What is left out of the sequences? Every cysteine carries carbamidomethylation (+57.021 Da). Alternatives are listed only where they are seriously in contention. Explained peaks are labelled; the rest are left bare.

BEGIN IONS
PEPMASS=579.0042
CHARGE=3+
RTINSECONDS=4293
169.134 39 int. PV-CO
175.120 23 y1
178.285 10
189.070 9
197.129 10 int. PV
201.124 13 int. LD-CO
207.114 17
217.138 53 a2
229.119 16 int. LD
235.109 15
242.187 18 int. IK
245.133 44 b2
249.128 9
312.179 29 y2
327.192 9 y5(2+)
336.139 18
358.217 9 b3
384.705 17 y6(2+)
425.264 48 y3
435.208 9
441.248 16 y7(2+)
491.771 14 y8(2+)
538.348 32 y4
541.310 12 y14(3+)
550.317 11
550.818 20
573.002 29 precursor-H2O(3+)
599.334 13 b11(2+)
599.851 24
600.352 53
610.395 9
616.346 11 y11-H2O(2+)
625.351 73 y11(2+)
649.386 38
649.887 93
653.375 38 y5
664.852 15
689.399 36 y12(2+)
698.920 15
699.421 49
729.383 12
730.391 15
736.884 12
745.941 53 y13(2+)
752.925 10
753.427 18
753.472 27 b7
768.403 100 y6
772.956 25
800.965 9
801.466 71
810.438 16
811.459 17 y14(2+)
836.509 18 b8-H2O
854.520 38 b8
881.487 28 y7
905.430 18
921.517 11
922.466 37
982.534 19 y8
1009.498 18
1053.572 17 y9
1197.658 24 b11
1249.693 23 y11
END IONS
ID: LMIKPVATLDDILHR - very high, 99%
Modified residues: none
Precursor mass error: +2.6 ppm
Bond coverage: 13 of 14
Neutral mass: 1733.991 Da
Peptide ends: one end was not made by the enzyme

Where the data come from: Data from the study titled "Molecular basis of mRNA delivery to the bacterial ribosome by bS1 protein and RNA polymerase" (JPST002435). Species: Escherichia coli. Experimental condition: fraction: peptide SEC fraction 9. Protease: trypsin. Mass spectrometer: Orbitrap Fusion Lumos. Fragmentation method: HCD.